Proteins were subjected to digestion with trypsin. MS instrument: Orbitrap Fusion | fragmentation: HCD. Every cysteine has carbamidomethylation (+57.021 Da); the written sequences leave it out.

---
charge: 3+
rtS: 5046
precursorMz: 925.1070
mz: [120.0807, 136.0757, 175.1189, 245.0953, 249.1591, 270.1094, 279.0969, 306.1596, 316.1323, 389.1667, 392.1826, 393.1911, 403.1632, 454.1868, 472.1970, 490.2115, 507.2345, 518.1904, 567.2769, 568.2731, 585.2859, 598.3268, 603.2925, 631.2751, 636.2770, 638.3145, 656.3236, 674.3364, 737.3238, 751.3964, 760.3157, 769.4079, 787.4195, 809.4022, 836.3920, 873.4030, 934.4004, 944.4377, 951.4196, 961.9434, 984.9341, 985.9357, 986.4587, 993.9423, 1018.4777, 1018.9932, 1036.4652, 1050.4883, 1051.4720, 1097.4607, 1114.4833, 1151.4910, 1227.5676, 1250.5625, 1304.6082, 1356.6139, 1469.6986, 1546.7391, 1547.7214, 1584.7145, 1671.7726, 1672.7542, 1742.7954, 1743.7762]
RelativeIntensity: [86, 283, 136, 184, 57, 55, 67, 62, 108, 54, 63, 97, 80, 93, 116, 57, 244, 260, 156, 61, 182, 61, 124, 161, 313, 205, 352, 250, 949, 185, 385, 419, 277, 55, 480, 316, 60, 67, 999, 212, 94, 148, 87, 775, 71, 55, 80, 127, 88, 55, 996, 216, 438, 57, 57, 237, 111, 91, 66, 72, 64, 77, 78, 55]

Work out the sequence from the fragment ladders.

Precursor m/z = 925.1070, charge = 3+, neutral mass = 2772.299 Da.

y series | from C-terminus | start H2O + H+ (19.018):
y1 175.1189: +156.1011 = R
y2 306.1596: +131.0407 = M
y3 393.1911: +87.0315 = S
y4 507.2345: +114.0434 = N
y5 636.2770: +129.0425 = E
y6 737.3238: +101.0468 = T
y7 836.3920: +99.0682 = V
y8 951.4196: +115.0276 = D
y9 1114.4833: +163.0637 = Y
y10 1227.5676: +113.0843 = L/I
y11 1356.6139: +129.0463 = E
y12 1469.6986: +113.0847 = L/I
y13 1584.7145: +115.0159 = D
y15 1742.7954: +158.0809 = a gap (could be A + S, or G + T, in either order)
From the end of the y ladder to the whole peptide (MH+): 1030.51 = a gap of unknown composition

b series, read from the N-terminus, starting from a proton (1.007):
b 389.1667: +388.1594 = a gap of unknown composition
b 490.2115: +101.0448 = T
b 603.2925: +113.0810 = L/I
b 674.3364: +71.0439 = A
b 787.4195: +113.0831 = L/I
b 1304.6082: +517.1887 = a gap of unknown composition
b 1546.7391: +242.1309 = a gap (could be E + L/I, or K + N, in either order)

Given the precursor mass, the b ion at 787.4195 and the y ion at 1742.7954 break bonds that are 244.10 apart: a gap (could be M(+15.99) + P, in either order)

From these steps alone: {388.1594}TLAL{244.10}{158.0809}DLELYDVTENSMR. I and L are not distinguished.

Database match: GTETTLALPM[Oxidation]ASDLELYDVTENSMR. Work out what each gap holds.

Gap 388.1594 -> GTET (388.159)
Gap 244.10 -> PM[Oxidation] (244.088)
Gap 158.0809 -> AS (158.069)
Calculated mass 2772.283 Da; observed 2772.299 Da.

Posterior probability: 90%
Peak labels:
* 175.1189 = y1
* 306.1596 = y2
* 393.1911 = y3
* 507.2345 = y4
* 636.2770 = y5
* 737.3238 = y6
* 836.3920 = y7
* 951.4196 = y8
* 1114.4833 = y9
* 1227.5676 = y10
* 1356.6139 = y11
* 1469.6986 = y12
* 1584.7145 = y13
* 1742.7954 = y15
* 993.9423 = y17^2+
* 1050.4883 = y18^2+
* 389.1667 = b4
* 490.2115 = b5
* 603.2925 = b6
* 674.3364 = b7
* 787.4195 = b8
* 1304.6082 = b13
* 1546.7391 = b15
* 934.4004 = y8-NH3
* 1097.4607 = y9-NH3
* 961.9434 = y17-CH4SO^2+
* 984.9341 = y17-H2O^2+
* 270.1094 = b3-H2O
* 585.2859 = b6-H2O
* 656.3236 = b7-H2O
* 769.4079 = b8-H2O
* 245.0953 = internal-PM[Oxidation]
* 279.0969 = internal-YD
* 316.1323 = internal-PM[Oxidation]A
* 392.1826 = internal-LYD
* 403.1632 = internal-PM[Oxidation]AS
* 518.1904 = internal-PM[Oxidation]ASD
* 631.2751 = internal-PM[Oxidation]ASDL
* 136.0757 = immonium Y